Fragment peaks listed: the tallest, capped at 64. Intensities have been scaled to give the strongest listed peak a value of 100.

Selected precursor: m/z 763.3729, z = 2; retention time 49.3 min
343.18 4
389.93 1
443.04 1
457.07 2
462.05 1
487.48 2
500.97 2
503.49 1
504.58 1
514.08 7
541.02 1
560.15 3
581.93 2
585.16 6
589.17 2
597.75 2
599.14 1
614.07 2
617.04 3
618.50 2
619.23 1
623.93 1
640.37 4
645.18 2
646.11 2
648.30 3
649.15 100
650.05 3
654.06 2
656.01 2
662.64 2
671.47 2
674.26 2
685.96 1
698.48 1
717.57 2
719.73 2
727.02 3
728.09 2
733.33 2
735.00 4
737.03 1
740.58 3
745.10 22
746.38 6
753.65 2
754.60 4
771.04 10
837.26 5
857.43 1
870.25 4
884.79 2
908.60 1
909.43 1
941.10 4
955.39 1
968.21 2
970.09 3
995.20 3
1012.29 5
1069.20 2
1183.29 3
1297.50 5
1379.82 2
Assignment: DIPSNEVWAGNPAR - 99%
Chemical formula: C66H100N20O22
Theoretical neutral mass: 1524.7321 Da
Order not fixed by the main ion series: D1-I2, P3-E6, P12-R14
Fragment assignments: 343.18 is y3; 514.08 is y5; 585.16 is y6; 649.15 is y12++; 771.04 is y7; 870.25 is y8; 941.10 is b8; 995.20 is b9-NH3; 1012.29 is b9; 1069.20 is b10; 1297.50 is y12

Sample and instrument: Proteins were cut into peptides with trypsin. Instrument: Orbitrap Fusion Lumos (fragmentation by CID). Expect fragment mass errors of up to 0.5 m/z.